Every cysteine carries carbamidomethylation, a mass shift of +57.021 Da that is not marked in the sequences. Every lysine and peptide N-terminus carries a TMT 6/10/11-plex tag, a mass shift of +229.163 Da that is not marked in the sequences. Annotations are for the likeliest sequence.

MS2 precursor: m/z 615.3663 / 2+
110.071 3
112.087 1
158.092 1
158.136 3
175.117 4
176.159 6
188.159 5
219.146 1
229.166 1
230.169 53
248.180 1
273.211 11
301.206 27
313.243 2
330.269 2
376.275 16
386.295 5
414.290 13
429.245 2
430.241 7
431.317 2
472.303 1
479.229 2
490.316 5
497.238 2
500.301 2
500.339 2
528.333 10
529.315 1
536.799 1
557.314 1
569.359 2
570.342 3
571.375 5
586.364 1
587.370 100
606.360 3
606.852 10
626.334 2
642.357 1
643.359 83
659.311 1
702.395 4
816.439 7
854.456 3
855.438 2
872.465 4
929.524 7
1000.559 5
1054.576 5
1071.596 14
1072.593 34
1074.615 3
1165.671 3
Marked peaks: {"y1 +K": 376.275, "y2 +N": 490.316, "y3 +P": 587.370, "y4 +D": 702.395, "y5 +N": 816.439, "y6 +L": 929.524, "b1 +A": 301.206, "b2 +L": 414.290, "b3 +N": 528.333, "b4 +D": 643.359, "b6 +PN": 854.456, "y2-18": 472.303, "y3-18": 569.359, "y3-17": 570.342, "b4-17": 626.334, "a1": 273.211, "a2": 386.295, "a3": 500.339, "precursor-18^2+": 606.360, "precursor-17^2+": 606.852, "intact tag": 230.169}
Call: ALNDPNK (almost certain, 99%)
Calculated monoisotopic mass: 1228.7181 Da | Error: -0.1 ppm | Explained intensity: 74% | Protein match: TOG domain-containing protein (NEMVEDRAFT_v1g168356, A7SAH1) | Protein positions: 1011-1017 | Species: Nematostella vectensis | Neutral mass: 1228.718 Da

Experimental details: The origin of the sample is Nematostella vectensis. Sample conditions: material: decellularized mesoglea (extracellular matrix). Digestion was done with trypsin. Acquisition was done on Q Exactive.